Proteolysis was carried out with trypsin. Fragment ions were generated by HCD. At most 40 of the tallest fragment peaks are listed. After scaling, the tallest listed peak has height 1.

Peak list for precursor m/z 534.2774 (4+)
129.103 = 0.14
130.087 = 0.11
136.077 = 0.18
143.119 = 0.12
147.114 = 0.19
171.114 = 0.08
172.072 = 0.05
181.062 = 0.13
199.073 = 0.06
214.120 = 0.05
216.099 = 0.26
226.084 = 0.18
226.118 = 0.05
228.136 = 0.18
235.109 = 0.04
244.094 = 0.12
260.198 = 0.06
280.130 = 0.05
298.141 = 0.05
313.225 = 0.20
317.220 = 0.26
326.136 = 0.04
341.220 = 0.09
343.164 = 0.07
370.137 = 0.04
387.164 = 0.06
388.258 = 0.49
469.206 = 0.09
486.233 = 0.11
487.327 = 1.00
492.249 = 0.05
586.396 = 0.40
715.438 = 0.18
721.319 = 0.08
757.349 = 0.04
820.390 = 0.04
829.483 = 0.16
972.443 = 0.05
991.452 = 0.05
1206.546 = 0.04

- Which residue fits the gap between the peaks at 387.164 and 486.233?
  The difference is 99.069, which corresponds to valine (V), residue mass 99.068.

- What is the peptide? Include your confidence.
  SQGNVDNKEYAVNEVVAGIK [99%]

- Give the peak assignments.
  147.11 [y1+], 260.20 [y2+], 317.22 [y3+], 388.26 [y4+], 487.33 [y5+], 586.40 [y6+], 715.44 [y7+], 829.48 [y8+], 216.10 [b2+], 387.16 [b4+], 486.23 [b5+], 972.44 [b9+], 1206.55 [b11+], 129.10 [y1-H2O+], 130.09 [y1-NH3+], 199.07 [b2-NH3+], 370.14 [b4-NH3+], 469.21 [b5-NH3+], 143.12 [internal AV-CO], 171.11 [internal AV], 172.07 [internal GN], 214.12 [internal NV], 226.08 [internal NE-H2O], 228.14 [internal VAG], 235.11 [internal YA], 244.09 [internal NE], 341.22 [internal VAGI], 343.16 [internal VNE], 492.25 [internal KEYA], 136.08 [immonium Y]

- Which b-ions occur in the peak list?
  b2, b4, b5, b9 and b11.

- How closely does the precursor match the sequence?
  +4.8 ppm, based on a calculated m/z of 534.2748.